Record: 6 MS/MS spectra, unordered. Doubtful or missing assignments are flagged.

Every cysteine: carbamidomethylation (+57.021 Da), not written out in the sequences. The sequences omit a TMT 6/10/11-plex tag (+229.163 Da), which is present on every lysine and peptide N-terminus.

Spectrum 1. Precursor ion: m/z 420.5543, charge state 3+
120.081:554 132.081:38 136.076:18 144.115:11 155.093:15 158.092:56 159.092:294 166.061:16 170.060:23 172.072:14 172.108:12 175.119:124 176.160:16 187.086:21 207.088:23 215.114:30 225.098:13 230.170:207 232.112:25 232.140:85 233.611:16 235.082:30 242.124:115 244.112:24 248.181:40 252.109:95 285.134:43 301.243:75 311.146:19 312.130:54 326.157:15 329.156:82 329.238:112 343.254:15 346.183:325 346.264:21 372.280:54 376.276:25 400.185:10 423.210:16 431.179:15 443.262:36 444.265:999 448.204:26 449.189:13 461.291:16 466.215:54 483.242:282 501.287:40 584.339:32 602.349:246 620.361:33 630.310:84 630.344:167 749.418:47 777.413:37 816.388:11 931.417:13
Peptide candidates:
1. VDWFHNGR 99%
Molecular formula: C55[13C]4H83N16[15N]O14; Order not shown by the fragments: none
Fragment ions:
- b2, 444.265
- F immonium, 120.081
- y3, 346.183
- W immonium, 159.092
- y4, 483.242
- a3, 602.349
- cleaved tag, 230.170
- b3, 630.344
- y1, 175.119
- y4^2+, 242.124
- b1, 329.238
- HN internal, 252.109
- y2, 232.140
- y5, 630.310
- y3-NH3, 329.156
- a1, 301.243
- y1-NH3, 158.092
- y7^2+, 466.215
- a4, 749.418
- FH internal, 285.134
- b4, 777.413
- y2-NH3, 215.114
- y7^3+, 311.146
- y4-NH3^2+, 233.611
- NG internal, 172.072
- y7, 931.417
- y6, 816.388
- y6-NH3^2+, 400.185

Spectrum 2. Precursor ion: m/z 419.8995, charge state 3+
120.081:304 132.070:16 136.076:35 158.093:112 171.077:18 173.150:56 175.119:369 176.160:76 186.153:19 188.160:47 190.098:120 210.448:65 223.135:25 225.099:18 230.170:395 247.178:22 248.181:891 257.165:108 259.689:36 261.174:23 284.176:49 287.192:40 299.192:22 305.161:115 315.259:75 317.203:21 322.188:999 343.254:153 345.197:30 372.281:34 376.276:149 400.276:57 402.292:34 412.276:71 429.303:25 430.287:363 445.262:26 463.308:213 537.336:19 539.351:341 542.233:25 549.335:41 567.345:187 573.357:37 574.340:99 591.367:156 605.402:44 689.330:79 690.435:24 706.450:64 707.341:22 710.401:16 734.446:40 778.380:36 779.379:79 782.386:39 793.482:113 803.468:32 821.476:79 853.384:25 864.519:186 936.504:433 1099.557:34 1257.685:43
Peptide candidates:
1. SLDYARFR via the M+1 peak 70%
Fragment ions:
- y2, 322.188
- cleaved tag, 230.170
- y1, 175.119
- b2, 430.287
- F immonium, 120.081
- y2-NH3, 305.161
- y1-NH3, 158.093
- b2-H2O, 412.276
- Y immonium, 136.076
- a2, 402.292
- b1, 317.203

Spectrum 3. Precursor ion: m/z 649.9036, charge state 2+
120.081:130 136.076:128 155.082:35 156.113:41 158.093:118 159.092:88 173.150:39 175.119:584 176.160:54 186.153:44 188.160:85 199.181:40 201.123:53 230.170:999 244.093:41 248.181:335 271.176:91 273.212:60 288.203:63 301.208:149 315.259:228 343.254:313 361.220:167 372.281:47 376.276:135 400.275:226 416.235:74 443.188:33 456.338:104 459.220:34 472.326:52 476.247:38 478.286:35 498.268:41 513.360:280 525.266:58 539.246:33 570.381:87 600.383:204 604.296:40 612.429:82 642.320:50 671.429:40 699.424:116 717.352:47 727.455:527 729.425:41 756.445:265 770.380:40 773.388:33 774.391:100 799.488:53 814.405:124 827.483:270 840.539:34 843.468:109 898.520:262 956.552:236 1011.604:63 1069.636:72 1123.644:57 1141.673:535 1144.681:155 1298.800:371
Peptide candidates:
1. IINEGAALLR 50%
2. IINEGAAILR 50%
Fragment ions under the best match:
- cleaved tag, 230.170
- y1, 175.119
- precursor, 1298.800
- b1, 343.254
- b6, 827.483
- b5, 756.445
- b7, 898.520
- y9, 956.552
- a1, 315.259
- y6, 600.383
- y1-NH3, 158.093
- b4, 699.424
- y8, 843.468
- b2, 456.338
- y2-NH3, 271.176
- b3, 570.381
- b8, 1011.604
- y2, 288.203
- a6, 799.488
- y4, 472.326
- y7, 729.425
- a4, 671.429

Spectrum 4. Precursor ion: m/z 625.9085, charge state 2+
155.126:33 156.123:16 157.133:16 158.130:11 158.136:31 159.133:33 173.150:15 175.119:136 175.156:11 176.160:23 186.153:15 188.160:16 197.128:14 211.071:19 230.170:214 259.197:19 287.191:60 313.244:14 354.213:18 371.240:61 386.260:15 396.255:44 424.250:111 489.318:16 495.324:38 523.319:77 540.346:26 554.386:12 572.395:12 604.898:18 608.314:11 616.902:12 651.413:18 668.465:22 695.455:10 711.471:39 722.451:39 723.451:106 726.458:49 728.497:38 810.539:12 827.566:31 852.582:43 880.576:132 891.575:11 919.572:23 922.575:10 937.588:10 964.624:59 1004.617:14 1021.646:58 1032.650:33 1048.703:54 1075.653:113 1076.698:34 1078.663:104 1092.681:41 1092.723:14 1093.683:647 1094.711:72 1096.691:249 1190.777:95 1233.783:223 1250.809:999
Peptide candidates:
1. GHVKPVR 99%
Molecular formula: C51[13C]8H101N15[15N]2O12; Order not shown by the fragments: none
Fragment ions:
- precursor, 1250.809
- cleaved tag, 230.170
- y1, 175.119
- b4, 880.576
- b2, 424.250
- b3, 523.319
- y3, 371.240
- b1, 287.191
- y6, 964.624
- a6, 1048.703
- a2, 396.255
- a4, 852.582
- y4-NH3, 711.471
- a3, 495.324
- y4, 728.497
- b6, 1076.698
- y5, 827.566
- a1, 259.197
- y3-NH3, 354.213
- b5^2+, 489.318
- y5-NH3, 810.539
- precursor-H2O^2+, 616.902
- VKP internal, 554.386

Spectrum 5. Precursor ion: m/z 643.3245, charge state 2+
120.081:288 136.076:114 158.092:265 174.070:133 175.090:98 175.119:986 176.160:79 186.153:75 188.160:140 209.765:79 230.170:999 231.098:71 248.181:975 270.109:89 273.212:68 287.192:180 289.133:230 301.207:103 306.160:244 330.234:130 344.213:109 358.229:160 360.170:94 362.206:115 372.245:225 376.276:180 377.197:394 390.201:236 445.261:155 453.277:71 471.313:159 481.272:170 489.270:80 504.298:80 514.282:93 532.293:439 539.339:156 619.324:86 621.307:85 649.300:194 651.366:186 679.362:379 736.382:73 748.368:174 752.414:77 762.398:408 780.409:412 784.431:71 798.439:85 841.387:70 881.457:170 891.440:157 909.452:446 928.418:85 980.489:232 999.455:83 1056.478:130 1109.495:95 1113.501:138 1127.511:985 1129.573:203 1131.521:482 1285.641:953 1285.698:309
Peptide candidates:
1. GASSFTEAMR 99%
Molecular formula: C51[13C]4H89N14[15N]O18S; Peptide ends: one end was not made by the enzyme; Order not shown by the fragments: none
Fragment ions:
- cleaved tag, 230.170
- y1, 175.119
- precursor, 1285.641
- b7, 909.452
- b4, 532.293
- b6, 780.409
- b6-H2O, 762.398
- y3, 377.197
- b5, 679.362
- F immonium, 120.081
- y1-NH3, 158.092
- y2, 306.160
- b8, 980.489
- y2-NH3, 289.133
- a5, 651.366
- b1, 287.192
- a7, 881.457
- b2, 358.229
- b7-H2O, 891.440
- b3, 445.261
- a2, 330.234
- y3-NH3, 360.170
- b4-H2O, 514.282
- y8, 928.418
- y9, 999.455
- a4, 504.298
- a6, 752.414
- y7, 841.387

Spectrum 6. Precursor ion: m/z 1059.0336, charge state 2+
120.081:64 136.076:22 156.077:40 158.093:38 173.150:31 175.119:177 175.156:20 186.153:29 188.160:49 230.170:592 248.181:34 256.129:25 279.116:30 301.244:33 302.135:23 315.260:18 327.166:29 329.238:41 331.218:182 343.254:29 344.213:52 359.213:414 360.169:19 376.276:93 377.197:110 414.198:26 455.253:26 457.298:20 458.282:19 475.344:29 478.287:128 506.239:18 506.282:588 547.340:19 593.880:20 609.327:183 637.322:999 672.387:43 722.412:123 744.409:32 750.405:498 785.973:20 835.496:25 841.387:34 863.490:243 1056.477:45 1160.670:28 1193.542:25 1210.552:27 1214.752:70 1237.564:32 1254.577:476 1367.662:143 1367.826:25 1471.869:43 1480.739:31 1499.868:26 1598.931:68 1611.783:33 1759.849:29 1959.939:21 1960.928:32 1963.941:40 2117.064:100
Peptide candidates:
1. EFMILPTGASSFTEAMR 99%
Molecular formula: C91[13C]4H150N21[15N]O28S2; Peptide ends: one end was not made by the enzyme; Order not shown by the fragments: P6-T7, G8-S10, S11-T13, A15-M16
Fragment ions:
- b3, 637.322
- cleaved tag, 230.170
- b2, 506.282
- b4, 750.405
- y12, 1254.577
- b1, 359.213
- b5, 863.490
- a3, 609.327
- a1, 331.218
- y1, 175.119
- y13, 1367.662
- a2, 478.287
- a4, 722.412
- y3, 377.197
- precursor, 2117.064
- F immonium, 120.081
- y10, 1056.477
- y1-NH3, 158.093
- y7, 841.387
- y15, 1611.783
- y14, 1480.739
- FM internal, 279.116
- PTGA internal, 327.166
- PTGAS internal, 414.198
- PTG internal, 256.129
- a5, 835.496
- TEA internal, 302.135
- y3-NH3, 360.169
- y4, 506.239

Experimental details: The peptides result from digestion with trypsin. Measured on Q Exactive. Fragment peaks have been charge-reduced to 1+ wherever their charge could be determined.